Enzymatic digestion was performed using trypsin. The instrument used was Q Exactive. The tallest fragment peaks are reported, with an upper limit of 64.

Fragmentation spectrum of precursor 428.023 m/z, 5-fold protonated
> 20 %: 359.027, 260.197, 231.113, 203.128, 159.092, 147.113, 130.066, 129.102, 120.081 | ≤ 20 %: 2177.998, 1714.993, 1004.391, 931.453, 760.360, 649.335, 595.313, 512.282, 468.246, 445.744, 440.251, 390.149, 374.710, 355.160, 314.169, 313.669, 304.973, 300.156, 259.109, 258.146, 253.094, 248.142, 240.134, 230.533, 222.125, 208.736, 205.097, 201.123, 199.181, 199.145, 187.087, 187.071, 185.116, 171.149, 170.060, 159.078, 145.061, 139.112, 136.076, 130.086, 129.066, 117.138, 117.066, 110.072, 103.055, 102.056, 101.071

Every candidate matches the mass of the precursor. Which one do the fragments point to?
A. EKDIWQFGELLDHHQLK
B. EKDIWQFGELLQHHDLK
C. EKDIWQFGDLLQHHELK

EKDIWQFGELLQHHDLK, option B. Counting the matched b and y ions gives 6 for A, 8 for B and 5 for C.

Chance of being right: 99%
Labelled peaks: imm Q = 101.071, a1 = 102.056, imm H = 110.072, imm F = 120.081, y1-H2O = 129.102, y1-NH3 = 130.086, y1 = 147.113, internal GE-CO = 159.078, imm W = 159.092, internal GE = 187.071, b3++ = 187.087, internal FG = 205.097, b2-H2O = 240.134, internal HD = 253.094, b2 = 258.146, y2 = 260.197, internal GEL = 300.156, b3-H2O = 355.160, internal HHD = 390.149, y7++ = 445.744, b4-H2O = 468.246, y4 = 512.282, y10++ = 595.313, y5 = 649.335, y6-NH3 = 760.360, y15-NH3++ = 931.453